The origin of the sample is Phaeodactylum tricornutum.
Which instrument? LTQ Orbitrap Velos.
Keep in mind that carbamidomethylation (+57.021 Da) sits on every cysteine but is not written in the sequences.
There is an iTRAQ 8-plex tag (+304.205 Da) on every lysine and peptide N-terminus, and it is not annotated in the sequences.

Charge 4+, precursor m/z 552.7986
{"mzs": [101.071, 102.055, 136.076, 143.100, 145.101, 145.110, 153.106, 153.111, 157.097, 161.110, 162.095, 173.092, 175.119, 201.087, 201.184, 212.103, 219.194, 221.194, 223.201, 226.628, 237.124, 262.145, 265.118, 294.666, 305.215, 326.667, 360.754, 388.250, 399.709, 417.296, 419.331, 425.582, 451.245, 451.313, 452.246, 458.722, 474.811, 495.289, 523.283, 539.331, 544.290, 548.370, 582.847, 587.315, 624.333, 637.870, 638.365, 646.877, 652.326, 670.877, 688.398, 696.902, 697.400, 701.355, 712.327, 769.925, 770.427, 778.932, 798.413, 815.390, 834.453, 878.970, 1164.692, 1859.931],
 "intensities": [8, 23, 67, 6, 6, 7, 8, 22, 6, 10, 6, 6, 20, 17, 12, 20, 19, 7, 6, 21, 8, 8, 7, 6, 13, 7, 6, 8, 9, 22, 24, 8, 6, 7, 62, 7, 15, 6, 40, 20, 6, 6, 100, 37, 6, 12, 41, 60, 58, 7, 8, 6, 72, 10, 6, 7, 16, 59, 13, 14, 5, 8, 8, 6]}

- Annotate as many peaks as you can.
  {"y7^2": 582.847, "y9^2": 697.400, "Imm-Y": 136.076, "b1": 452.246, "y8^2": 646.877, "y10^2": 778.932, "b3": 652.326, "y8-17^2": 638.365, "b2": 523.283, "Imm-E": 102.055, "y4^2": 417.296, "y6^2": 539.331, "y1": 175.119, "int(AE)": 201.087, "y5^2": 474.811, "b4": 815.390, "whole tag": 305.215, "y8-18^2": 637.870, "y7": 1164.692, "int(YT-28)": 237.124, "Imm-Q": 101.071, "y12^2": 878.970, "y9-18^2": 688.398, "int(YT)": 265.118, "y10-18^2": 769.925, "a2": 495.289, "int(AE-28)": 173.092, "y3^2": 360.754, "a3": 624.333, "y11-18^2": 834.453}

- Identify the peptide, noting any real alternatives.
  M[+15.9949]AEYTQSEDIIKR
Est. probability: 99%